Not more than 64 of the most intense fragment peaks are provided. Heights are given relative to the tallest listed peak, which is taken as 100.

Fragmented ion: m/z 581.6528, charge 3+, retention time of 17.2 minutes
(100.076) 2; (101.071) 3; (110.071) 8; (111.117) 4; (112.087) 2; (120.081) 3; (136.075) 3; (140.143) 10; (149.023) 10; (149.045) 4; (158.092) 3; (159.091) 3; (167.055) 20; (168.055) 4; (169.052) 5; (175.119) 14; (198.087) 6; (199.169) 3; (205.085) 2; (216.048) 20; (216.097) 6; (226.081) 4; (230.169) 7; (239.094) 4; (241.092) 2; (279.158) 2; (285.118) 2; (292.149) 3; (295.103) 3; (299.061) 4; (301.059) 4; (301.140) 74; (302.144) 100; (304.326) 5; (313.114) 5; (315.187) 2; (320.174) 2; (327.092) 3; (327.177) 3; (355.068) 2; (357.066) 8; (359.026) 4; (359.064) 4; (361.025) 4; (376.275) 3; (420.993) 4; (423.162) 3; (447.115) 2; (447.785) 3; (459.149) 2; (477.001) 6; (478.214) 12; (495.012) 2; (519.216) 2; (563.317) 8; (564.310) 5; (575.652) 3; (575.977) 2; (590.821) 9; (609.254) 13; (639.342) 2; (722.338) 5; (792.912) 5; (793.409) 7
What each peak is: 175.119 [y(1)+] | 590.821 [b(6)++] | 563.317 [y(5)+] | 230.169 [intact tag] | 575.652 [prec-H2O+++] | 136.075 [immonium Y] | 158.092 [y(1)-NH3+] | 112.087 [immonium R-NH3] | 575.977 [prec-NH3+++]
Putative peptide: (+229.16)-YK(+229.16)NNSDISSTR, 0.60; else something else, 0.40
Measured neutral mass: 1741.937 Da

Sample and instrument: In terms of species, the sample is from Homo sapiens. Sample conditions: material: blood plasma; extract: HILIC-enriched N-glycopeptides, deglycosylated with PNGase F; mixed groups: stage I lung adenocarcinoma and healthy controls. The protein sample was treated with trypsin for digestion. Acquisition details: instrument Q Exactive HF, fragmentation HCD.